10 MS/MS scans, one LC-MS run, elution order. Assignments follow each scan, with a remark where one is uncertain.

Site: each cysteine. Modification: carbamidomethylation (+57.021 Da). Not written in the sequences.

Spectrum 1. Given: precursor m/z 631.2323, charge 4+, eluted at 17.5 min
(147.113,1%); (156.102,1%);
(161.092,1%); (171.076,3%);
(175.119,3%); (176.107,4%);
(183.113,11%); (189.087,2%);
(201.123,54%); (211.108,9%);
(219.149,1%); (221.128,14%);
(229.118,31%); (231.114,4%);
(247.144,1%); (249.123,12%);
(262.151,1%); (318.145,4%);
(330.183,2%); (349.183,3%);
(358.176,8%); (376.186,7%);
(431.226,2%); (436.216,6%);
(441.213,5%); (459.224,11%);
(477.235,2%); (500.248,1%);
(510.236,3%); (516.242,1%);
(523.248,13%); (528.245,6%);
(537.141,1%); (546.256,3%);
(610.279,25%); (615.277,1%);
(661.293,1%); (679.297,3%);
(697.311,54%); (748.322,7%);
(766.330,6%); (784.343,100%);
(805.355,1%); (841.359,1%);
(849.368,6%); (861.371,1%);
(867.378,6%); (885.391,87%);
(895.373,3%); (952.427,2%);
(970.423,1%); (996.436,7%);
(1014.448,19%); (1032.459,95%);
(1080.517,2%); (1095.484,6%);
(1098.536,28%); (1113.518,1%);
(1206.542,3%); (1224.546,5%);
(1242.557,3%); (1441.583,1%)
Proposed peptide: CDCTPCGTEACDPHSGHCLCK
Probability: 0.90
Residues the ladder does not order: C1-T4, P5-E9, A10-D12, P13-H14, S15-C20
Peaks accounted for:
- y1, 147.113
- b4, 537.141
- y7, 861.371
- y9, 1095.484
- y12, 1441.583
Likely co-fragmented peptide: EVFTSSSSSSSR, 2+, precursor 630.79. Ions: y1 175.119, b2 229.118, y2 262.151, y3 349.183, b3 376.186, y4 436.216, b4 477.235, y5 523.248, y6 610.279, y7 697.311, y8 784.343, y9 885.391, y10 1032.459

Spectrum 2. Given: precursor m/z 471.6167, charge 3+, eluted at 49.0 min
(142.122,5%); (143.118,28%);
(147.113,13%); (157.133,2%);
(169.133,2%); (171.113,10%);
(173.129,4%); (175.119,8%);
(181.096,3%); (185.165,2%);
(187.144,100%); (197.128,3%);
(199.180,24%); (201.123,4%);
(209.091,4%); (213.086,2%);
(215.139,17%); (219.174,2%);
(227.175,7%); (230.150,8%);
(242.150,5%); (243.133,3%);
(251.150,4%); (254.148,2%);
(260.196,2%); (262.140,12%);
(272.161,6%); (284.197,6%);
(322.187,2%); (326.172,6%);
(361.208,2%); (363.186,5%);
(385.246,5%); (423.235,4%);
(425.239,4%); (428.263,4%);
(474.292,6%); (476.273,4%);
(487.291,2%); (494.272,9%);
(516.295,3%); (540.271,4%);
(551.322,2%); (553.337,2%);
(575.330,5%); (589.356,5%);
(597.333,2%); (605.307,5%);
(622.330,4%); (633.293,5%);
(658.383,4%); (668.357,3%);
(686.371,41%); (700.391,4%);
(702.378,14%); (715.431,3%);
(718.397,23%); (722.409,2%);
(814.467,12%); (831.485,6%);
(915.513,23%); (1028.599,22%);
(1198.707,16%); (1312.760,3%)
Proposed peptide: TIGILTKPDLVDK
Probability: 0.99
Residues the ladder does not order: T1-I2, P8-D9
Peaks accounted for:
- internal-IG-28, 143.118
- y1, 147.113
- internal-IG, 171.113
- a2, 187.144
- b2-18, 197.128
- internal-IL-28, 199.180
- internal-PD, 213.086
- b2, 215.139
- internal-IL, 227.175
- internal-TK, 230.150
- b3-18, 254.148
- y2, 262.140
- b3, 272.161
- internal-IGI, 284.197
- internal-PDL, 326.172
- y3, 361.208
- b4, 385.246
- internal-PDLV, 425.239
- y4, 474.292
- y6-18, 668.357
- y6, 686.371
- y7, 814.467
- y8, 915.513
- y9, 1028.599
- y11, 1198.707

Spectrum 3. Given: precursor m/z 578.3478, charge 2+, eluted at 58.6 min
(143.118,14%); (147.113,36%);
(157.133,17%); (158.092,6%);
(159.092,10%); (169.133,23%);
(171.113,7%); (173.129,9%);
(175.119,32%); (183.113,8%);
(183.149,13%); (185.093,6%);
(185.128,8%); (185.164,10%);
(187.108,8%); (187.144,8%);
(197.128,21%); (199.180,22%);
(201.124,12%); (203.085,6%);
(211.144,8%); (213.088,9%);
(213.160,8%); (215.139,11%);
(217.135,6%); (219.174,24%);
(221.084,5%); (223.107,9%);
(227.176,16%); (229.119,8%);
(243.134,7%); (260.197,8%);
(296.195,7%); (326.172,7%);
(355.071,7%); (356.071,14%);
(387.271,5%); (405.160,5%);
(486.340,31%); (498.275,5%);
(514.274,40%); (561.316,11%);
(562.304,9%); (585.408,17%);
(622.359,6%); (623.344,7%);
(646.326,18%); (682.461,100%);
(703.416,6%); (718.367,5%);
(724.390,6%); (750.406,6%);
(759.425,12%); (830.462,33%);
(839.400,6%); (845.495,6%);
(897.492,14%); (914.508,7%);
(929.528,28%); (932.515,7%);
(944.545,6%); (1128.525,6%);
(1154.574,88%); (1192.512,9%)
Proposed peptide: no reliable match

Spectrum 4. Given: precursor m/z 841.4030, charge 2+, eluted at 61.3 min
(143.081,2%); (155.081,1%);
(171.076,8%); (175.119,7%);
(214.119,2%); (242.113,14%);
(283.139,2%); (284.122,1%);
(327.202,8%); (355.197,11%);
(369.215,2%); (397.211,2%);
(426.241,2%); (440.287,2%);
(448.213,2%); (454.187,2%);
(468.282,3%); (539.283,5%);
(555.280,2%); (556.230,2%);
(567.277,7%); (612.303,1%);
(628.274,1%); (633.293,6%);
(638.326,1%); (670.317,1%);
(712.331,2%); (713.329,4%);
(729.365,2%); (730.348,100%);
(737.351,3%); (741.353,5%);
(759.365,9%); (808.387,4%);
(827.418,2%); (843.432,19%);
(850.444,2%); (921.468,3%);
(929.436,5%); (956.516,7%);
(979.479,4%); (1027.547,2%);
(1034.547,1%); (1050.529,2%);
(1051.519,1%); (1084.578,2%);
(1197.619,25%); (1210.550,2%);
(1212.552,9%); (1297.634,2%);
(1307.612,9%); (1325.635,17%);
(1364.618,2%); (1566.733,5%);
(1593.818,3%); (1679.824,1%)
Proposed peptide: LGFGPCAEEQAFLSR
Probability: 0.90
Residues the ladder does not order: L1-F3, E9-S14
Peaks accounted for:
- y1, 175.119
- y7, 850.444
- y8, 979.479
- y9, 1050.529
- y10, 1210.550
- y11, 1307.612
- y12, 1364.618

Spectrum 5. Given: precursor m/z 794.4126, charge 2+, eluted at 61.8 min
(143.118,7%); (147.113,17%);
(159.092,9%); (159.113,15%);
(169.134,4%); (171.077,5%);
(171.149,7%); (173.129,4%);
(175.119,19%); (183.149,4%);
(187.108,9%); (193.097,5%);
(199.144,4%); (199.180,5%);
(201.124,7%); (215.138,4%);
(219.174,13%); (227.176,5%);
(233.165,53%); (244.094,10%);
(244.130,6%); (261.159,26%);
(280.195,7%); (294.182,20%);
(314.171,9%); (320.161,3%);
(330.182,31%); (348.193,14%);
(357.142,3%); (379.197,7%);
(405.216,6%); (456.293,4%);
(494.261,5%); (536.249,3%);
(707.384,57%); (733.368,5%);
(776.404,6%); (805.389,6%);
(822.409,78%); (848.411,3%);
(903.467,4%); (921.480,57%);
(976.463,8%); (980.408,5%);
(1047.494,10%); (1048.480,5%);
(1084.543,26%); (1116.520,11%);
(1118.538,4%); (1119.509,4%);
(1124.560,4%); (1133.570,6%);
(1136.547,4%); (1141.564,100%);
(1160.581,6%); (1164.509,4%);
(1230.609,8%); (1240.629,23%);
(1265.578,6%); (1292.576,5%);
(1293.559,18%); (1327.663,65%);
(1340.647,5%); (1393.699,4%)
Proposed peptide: unassigned

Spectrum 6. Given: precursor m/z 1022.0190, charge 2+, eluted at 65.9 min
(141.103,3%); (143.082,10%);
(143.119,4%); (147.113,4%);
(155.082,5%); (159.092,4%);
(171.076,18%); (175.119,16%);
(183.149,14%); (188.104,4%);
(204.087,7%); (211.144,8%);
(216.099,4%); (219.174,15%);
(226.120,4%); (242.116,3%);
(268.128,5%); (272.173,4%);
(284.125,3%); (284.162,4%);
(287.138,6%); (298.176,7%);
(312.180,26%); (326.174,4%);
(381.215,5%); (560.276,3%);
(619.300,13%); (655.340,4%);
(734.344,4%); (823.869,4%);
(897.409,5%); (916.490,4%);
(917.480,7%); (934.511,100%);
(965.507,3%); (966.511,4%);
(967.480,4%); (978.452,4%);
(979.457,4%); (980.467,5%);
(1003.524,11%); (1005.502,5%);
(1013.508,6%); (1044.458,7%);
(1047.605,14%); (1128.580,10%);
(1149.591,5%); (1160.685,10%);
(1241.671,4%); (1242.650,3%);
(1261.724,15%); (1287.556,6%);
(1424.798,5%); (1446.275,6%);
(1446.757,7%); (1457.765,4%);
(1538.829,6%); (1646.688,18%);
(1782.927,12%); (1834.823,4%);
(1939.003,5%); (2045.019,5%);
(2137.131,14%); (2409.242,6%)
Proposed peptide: ANTMSNYTLLPPSLLDHR
Probability: 0.99
Residues the ladder does not order: A1-T3, M4-S5, P11-D16
Peaks accounted for:
- y1, 175.119
- internal-LP-28, 183.149
- internal-NT-28, 188.104
- internal-LP, 211.144
- internal-NT, 216.099
- b3, 287.138
- internal-PSL, 298.176
- y2, 312.180
- y8-18, 916.490
- y8-17, 917.480
- y8, 934.511
- b9-18, 978.452
- b9-18 13C, 979.457
- b9-18 13C2, 980.467
- precursor-17^2+, 1013.508
- y9, 1047.605
- y10, 1160.685
- y11, 1261.724
- y12, 1424.798
- y13, 1538.829

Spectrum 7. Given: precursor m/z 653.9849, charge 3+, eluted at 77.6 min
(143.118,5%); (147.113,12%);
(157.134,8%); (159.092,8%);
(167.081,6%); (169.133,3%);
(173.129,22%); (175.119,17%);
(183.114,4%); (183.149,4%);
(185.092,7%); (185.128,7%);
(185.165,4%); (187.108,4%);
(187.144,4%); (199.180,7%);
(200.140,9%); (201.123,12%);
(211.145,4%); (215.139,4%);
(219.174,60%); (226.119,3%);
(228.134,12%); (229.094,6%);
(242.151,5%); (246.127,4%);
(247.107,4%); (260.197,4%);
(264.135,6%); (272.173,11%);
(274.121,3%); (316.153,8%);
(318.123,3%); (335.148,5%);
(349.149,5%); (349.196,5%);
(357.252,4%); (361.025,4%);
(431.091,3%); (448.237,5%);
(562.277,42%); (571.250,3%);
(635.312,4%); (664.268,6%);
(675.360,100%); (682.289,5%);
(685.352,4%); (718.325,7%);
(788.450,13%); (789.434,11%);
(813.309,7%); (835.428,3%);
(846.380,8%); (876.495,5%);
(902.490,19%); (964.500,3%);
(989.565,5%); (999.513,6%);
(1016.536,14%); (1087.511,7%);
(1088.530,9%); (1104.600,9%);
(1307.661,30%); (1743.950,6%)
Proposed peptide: QYFSSSMLNNIINLCR
Probability: 0.99
Residues the ladder does not order: Q1-L8
Peaks accounted for:
- y1, 175.119
- a2, 264.135
- b2-18, 274.121
- y2-17, 318.123
- y2, 335.148
- y3, 448.237
- y4, 562.277
- y5, 675.360
- b6-18, 682.289
- y6, 788.450
- b7-18, 813.309
- y7, 902.490
- y8-17, 999.513
- y8, 1016.536

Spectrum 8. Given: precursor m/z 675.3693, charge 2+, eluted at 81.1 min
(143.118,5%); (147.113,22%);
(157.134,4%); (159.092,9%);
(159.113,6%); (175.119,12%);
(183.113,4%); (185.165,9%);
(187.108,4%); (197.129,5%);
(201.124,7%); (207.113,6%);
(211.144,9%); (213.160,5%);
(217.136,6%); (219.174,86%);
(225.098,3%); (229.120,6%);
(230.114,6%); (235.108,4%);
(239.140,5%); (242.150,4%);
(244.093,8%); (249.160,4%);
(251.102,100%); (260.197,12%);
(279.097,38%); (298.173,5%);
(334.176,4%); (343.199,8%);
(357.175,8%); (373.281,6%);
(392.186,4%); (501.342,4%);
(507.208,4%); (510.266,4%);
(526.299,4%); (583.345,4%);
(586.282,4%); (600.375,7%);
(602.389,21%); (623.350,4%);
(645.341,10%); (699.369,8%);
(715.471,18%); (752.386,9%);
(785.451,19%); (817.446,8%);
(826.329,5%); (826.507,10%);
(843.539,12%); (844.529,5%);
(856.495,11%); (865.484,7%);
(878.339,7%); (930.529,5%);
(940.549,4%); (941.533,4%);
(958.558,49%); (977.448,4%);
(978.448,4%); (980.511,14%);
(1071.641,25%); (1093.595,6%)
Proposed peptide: DYLDQLTQILK
Probability: 0.99
Residues the ladder does not order: D1-Y2
Peaks accounted for:
- y1, 147.113
- internal-LD-28, 201.124
- internal-LD, 229.120
- internal-TQ, 230.114
- internal-QL, 242.150
- internal-DQ, 244.093
- a2, 251.102
- y2, 260.197
- b2, 279.097
- internal-QLT, 343.199
- internal-LDQ, 357.175
- y3, 373.281
- b3, 392.186
- y4, 501.342
- b4, 507.208
- y5, 602.389
- y6, 715.471
- y7-17, 826.507
- y8-18, 940.549
- y8-17, 941.533
- y8, 958.558
- y9, 1071.641

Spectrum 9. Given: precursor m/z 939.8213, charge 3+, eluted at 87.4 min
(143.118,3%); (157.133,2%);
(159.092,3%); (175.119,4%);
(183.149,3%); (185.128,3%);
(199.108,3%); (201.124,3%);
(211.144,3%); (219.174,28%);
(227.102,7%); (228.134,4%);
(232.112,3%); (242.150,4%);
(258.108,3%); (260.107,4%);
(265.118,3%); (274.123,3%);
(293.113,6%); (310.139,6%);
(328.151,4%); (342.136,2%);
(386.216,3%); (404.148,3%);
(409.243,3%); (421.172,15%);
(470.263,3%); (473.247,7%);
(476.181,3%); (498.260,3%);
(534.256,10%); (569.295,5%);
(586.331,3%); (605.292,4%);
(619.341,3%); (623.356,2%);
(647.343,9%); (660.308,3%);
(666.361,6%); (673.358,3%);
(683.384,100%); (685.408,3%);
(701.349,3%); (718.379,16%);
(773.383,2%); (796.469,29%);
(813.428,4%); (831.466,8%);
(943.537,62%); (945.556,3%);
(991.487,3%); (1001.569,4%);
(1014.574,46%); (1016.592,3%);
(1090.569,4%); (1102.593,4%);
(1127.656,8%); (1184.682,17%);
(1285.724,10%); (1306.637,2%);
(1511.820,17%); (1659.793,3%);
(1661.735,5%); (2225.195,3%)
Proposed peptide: YEQLLALCVTDPETGLAFLPLSGGPR
Probability: 0.99
Residues the ladder does not order: Y1-E2, T10-D11, P12-E13, G23-P25
Peaks accounted for:
- internal-LA-28, 157.133
- y1, 175.119
- internal-LP-28, 183.149
- internal-LA, 185.128
- internal-PE-28, 199.108
- internal-VT, 201.124
- internal-LP, 211.144
- internal-PE, 227.102
- internal-CV-28, 232.112
- internal-QL, 242.150
- internal-EQ, 258.108
- internal-CV, 260.107
- a2, 265.118
- internal-LC, 274.123
- b2, 293.113
- internal-PET-18, 310.139
- internal-PET, 328.151
- y4, 386.216
- b3-17, 404.148
- b3, 421.172
- y5, 473.247
- internal-CVTD, 476.181
- internal-PETGL, 498.260
- b4, 534.256
- internal-PETGLA, 569.295
- y6, 586.331
- b5, 647.343
- y7-17, 666.361
- y7, 683.384
- b6-17, 701.349
- b6, 718.379
- y8, 796.469
- b7, 831.466
- y9, 943.537
- b8, 991.487
- y10, 1014.574
- b9, 1090.569
- y11, 1127.656
- y12, 1184.682
- y13, 1285.724
- b11, 1306.637
- y15, 1511.820

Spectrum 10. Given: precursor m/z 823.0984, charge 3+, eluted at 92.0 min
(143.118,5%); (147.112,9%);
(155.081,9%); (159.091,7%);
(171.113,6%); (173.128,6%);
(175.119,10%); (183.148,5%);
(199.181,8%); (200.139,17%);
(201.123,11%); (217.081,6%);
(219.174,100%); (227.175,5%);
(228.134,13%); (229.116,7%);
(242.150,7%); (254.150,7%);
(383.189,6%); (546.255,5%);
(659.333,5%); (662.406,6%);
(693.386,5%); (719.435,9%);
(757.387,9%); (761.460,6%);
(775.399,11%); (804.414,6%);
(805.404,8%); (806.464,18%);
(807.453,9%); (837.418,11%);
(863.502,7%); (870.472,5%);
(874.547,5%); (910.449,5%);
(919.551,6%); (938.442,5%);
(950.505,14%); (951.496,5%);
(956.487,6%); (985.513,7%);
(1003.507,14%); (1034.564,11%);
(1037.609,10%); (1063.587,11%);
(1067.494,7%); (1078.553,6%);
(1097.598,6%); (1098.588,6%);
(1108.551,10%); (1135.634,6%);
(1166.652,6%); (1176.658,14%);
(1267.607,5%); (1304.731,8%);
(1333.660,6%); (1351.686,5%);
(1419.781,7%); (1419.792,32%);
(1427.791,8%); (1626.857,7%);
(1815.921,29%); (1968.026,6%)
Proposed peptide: LGSAADFLLDISETDLSSLTASIK
Probability: 0.90
Residues the ladder does not order: L1-G2, S3-L8, L9-D10, S12-E13, S18-I23
Peaks accounted for:
- a2, 143.118
- y1, 147.112
- b2, 171.113
- y4-17^2+, 201.123
- y7, 719.435
- b8-18, 757.387
- b8, 775.399
- y8, 806.464
- b9-18, 870.472
- y9, 919.551
- b10-18, 985.513
- b10, 1003.507
- y10, 1034.564
- b11-18, 1098.588
- y11, 1135.634
- y13-18, 1333.660
- y13, 1351.686
Likely co-fragmented peptide: LIPGVEYLVSIIAMK, 2+, precursor 823.48. Ions: b2 227.175, y7 761.460, y8 874.547, y9 1037.609, y10 1166.652, y13 1419.792

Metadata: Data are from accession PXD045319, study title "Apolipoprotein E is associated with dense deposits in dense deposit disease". Origin (species): Homo sapiens. Experimental condition: material: laser-microdissected glomeruli (FFPE kidney biopsy); clinical group: dense deposit disease. Proteins were cut into peptides with trypsin.